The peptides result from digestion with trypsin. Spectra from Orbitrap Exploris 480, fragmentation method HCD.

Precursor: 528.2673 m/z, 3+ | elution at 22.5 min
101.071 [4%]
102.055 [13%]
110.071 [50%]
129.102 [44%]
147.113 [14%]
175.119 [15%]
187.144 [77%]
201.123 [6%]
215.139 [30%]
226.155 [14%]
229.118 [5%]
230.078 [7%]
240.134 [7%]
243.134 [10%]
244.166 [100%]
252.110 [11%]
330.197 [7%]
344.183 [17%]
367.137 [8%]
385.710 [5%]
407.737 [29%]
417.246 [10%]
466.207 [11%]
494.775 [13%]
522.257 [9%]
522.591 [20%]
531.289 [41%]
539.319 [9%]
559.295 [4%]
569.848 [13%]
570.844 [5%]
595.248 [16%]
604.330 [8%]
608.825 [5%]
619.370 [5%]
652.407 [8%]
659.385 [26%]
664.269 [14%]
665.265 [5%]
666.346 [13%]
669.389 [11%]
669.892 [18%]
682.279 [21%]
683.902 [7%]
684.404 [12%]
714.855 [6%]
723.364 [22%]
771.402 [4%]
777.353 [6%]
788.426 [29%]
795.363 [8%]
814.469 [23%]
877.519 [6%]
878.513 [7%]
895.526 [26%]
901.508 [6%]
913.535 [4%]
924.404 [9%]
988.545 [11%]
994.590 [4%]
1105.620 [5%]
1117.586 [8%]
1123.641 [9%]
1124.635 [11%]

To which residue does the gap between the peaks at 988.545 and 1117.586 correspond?
Subtraction gives 129.041, which matches the residue mass of glutamate (E) (129.043).

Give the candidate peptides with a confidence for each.
HNDVESLEKNLER - 99%

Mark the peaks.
{"y_1": 175.12, "y_3": 417.25, "y_4": 531.29, "y_5": 659.39, "y_5++": 330.20, "y_6": 788.43, "y_7": 901.51, "y_8": 988.55, "y_8++": 494.78, "y_9": 1117.59, "y_9++": 559.30, "y_10++": 608.83, "y_11++": 666.35, "y_12++": 723.36, "b_2": 252.11, "b_3": 367.14, "b_4": 466.21, "b_5": 595.25, "b_6": 682.28, "b_7": 795.36, "b_8": 924.40, "y_6-NH3": 771.40, "y_6-H2O++": 385.71, "y_12-NH3++": 714.86, "b_6-H2O": 664.27, "b_7-H2O": 777.35, "prec-H2O+++": 522.26, "prec-NH3+++": 522.59, "int SL": 201.12, "int LE-CO": 215.14, "int VE": 229.12, "int ND": 230.08, "int LE": 243.13, "imm(E)": 102.06, "imm(H)": 110.07}